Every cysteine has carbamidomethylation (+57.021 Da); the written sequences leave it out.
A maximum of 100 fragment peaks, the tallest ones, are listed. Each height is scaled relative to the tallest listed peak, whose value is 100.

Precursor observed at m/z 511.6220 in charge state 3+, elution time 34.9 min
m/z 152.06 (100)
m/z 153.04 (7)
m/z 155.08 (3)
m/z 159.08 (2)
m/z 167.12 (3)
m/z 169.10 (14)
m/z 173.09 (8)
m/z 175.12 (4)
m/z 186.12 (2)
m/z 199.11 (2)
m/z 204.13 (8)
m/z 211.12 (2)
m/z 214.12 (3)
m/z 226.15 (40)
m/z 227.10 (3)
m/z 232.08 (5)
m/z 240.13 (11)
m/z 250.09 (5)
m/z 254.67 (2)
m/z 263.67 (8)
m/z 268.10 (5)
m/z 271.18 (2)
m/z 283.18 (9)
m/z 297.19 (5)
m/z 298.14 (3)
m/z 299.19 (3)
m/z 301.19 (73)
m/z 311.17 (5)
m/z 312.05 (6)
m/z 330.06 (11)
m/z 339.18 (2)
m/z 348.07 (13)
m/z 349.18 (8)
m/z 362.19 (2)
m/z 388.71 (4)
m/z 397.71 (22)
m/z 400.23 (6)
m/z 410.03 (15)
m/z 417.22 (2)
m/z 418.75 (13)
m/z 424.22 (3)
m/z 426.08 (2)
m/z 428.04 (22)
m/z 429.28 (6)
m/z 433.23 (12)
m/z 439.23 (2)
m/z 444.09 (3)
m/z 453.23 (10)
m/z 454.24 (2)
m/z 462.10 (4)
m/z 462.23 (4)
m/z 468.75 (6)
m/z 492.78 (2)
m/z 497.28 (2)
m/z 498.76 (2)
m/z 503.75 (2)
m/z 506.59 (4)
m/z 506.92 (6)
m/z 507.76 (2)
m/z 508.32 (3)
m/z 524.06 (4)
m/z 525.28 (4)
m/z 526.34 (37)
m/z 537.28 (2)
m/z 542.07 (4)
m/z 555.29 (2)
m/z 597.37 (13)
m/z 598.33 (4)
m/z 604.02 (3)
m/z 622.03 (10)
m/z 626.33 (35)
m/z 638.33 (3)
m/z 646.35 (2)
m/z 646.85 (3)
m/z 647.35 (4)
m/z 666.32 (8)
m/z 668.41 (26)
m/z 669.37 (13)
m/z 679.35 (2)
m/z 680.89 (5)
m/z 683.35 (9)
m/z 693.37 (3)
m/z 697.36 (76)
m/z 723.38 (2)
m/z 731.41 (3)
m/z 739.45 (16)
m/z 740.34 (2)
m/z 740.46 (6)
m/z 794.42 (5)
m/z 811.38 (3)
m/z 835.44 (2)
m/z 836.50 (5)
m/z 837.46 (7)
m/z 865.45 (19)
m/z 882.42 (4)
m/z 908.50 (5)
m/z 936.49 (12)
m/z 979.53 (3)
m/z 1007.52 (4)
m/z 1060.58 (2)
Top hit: ATARPEAPAAAPKPGK - high
Chemical formula: C67H113N21O20
Calculated monoisotopic mass: 1531.8471 Da
Matched intensity: 63%
Order not fixed by the main ion series: A3-R4, G15-K16
Annotation: 155.08 (b2-H2O); 169.10 (internal AP); 173.09 (b2); 186.12 (y2-H2O); 199.11 (internal PE-CO); 204.13 (y2); 214.12 (internal AAA); 226.15 (internal PK); 227.10 (internal PE); 240.13 (internal APA); 263.67 (y5(2+)); 283.18 (y3-H2O); 297.19 (internal APK); 298.14 (internal PEA); 299.19 (y6(2+)); 301.19 (y3); 311.17 (internal APAA); 349.18 (b7(2+)); 388.71 (b8-H2O(2+)); 397.71 (b8(2+)); 400.23 (b4); 418.75 (y9(2+)); 424.22 (b9-H2O(2+)); 429.28 (y4); 433.23 (b9(2+)); 454.24 (internal ARPE); 468.75 (b10(2+)); 497.28 (b5); 526.34 (y5); 597.37 (y6); 598.33 (a6); 626.33 (b6); 668.41 (y7); 669.37 (a7); 679.35 (b7-H2O); 680.89 (y14(2+)); 697.36 (b7); 731.41 (y15(2+)); 739.45 (y8); 794.42 (b8); 836.50 (y9); 837.46 (a9); 865.45 (b9); 908.50 (a10); 936.49 (b10); 979.53 (a11); 1007.52 (b11)

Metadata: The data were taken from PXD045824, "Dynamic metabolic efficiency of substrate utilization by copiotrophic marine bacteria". The study covers Alteromonas macleodii and Ruegeria pomeroyi DSS-3. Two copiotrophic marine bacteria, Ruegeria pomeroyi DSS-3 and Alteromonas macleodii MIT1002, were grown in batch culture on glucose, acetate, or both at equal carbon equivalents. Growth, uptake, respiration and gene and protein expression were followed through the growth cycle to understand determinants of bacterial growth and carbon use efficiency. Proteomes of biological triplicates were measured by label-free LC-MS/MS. Sample details: strain: DSS-3; material: cells; medium: glucose + acetate. Digestion: trypsin. Spectra were acquired on Orbitrap Fusion.